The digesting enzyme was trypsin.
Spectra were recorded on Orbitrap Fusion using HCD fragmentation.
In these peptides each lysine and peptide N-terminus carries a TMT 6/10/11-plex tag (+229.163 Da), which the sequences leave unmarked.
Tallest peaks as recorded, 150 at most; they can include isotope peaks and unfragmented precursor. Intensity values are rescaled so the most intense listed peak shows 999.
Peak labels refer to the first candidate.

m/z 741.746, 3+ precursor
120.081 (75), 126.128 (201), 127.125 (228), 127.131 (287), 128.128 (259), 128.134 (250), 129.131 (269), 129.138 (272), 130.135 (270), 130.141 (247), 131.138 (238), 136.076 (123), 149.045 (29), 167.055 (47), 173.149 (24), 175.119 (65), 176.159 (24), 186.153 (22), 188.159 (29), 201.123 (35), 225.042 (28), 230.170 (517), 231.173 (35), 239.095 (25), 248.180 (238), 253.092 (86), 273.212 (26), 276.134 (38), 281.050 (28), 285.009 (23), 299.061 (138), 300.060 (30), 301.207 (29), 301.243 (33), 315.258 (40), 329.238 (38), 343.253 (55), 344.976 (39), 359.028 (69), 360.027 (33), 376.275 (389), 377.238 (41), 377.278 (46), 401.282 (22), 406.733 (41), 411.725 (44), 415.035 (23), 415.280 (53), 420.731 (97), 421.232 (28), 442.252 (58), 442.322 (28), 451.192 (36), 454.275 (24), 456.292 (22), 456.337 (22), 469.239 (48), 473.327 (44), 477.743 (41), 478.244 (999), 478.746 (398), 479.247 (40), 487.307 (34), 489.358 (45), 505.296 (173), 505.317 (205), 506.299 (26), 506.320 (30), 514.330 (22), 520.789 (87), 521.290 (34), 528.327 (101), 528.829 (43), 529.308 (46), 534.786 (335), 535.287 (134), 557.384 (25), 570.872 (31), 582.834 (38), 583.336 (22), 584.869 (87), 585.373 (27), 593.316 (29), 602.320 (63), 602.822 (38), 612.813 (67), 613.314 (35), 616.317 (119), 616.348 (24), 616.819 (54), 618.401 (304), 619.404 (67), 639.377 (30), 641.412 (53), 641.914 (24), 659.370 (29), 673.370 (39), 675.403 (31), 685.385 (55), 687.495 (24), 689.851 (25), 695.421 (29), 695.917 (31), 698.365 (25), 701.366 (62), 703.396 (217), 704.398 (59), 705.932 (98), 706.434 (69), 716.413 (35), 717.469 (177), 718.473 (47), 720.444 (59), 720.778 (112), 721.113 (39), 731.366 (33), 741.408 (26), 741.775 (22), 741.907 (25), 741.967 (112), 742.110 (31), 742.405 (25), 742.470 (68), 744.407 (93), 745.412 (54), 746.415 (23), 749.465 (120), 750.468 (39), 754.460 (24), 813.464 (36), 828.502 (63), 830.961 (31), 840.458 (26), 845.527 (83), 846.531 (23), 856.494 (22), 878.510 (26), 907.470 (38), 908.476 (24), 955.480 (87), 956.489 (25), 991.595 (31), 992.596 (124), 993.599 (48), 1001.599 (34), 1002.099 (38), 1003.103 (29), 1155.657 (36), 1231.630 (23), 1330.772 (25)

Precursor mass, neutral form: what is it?
Subtract 1.00728 from the m/z and multiply the result by 3: 2222.216 Da.

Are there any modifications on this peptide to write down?
Nope.

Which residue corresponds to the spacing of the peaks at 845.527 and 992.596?
They sit 147.069 apart, and that matches phenylalanine (F) (residue mass 147.068).

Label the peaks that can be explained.
120.081 immonium F; 126.128 tag reporter; 127.125 tag reporter; 127.131 tag reporter; 128.128 tag reporter; 128.134 tag reporter; 129.131 tag reporter; 129.138 tag reporter; 130.135 tag reporter; 130.141 tag reporter; 131.138 tag reporter; 136.076 immonium Y; 230.170 whole tag; 231.173 whole tag 13C; 253.092 int. HD; 276.134 int. FQ; 376.275 y1; 377.238 b1; 377.278 y1 13C; 411.725 b5-H2O 2+; 420.731 b5 2+; 421.232 b5 2+ 13C; 451.192 int. PTHD; 469.239 b6-H2O 2+; 478.244 b6 2+; 478.746 b6 2+ 13C; 479.247 b6 2+ 13C2; 487.307 y2-H2O; 505.296 b2; 505.317 y2; 506.299 b2 13C; 506.320 y2 13C; 534.786 b7 2+; 535.287 b7 2+ 13C; 616.317 b8 2+; 616.819 b8 2+ 13C; 618.401 y3; 619.404 y3 13C; 675.403 a4; 685.385 b4-H2O; 689.851 b9 2+; 703.396 b4; 704.398 b4 13C; 717.469 y4; 718.473 y4 13C; 828.502 y5-NH3; 840.458 b5; 845.527 y5; 846.531 y5 13C; 955.480 b6; 956.489 b6 13C; 992.596 y6; 993.599 y6 13C; 1155.657 y7; 1231.630 b8

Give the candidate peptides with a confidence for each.
FQPTHDLYFQVLEK [99%]

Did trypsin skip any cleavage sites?
Missed sites: 0.

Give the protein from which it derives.
Ectopic P granules protein 5 homolog (Epg5, Q9VE34), residues 1549 to 1562.